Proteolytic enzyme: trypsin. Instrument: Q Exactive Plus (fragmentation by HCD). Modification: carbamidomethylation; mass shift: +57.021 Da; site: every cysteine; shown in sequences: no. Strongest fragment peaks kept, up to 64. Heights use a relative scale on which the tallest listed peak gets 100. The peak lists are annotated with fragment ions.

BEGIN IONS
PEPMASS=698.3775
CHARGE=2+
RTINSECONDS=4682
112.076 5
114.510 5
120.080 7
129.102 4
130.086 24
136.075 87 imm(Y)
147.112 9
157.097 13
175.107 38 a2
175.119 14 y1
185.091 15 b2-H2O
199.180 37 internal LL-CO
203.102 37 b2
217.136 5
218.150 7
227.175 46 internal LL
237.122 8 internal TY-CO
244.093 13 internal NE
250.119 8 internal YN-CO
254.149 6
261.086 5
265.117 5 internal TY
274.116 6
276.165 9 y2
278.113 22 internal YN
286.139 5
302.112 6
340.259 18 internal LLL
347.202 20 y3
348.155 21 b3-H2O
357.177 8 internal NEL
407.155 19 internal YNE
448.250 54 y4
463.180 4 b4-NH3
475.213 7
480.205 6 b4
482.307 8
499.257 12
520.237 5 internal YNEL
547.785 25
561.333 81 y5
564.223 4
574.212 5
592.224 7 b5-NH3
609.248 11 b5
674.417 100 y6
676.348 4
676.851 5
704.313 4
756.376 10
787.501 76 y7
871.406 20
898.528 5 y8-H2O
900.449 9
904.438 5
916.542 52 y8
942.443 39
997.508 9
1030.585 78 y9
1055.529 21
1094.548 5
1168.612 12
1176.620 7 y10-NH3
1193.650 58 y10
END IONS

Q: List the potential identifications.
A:
1. TTYNELLLTATR, probability 99%

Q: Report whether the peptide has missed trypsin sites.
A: None were missed.

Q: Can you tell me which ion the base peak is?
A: The peak at m/z 674.417 belongs to y6, i.e. the last 6 residues (LLTATR), charge 1+.

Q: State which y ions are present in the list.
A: y1, y2, y3, y4, y5, y6, y7, y8, y9 and y10.

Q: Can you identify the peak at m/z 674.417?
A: The peak at m/z 674.417 belongs to y6, i.e. the last 6 residues (LLTATR), charge 1+.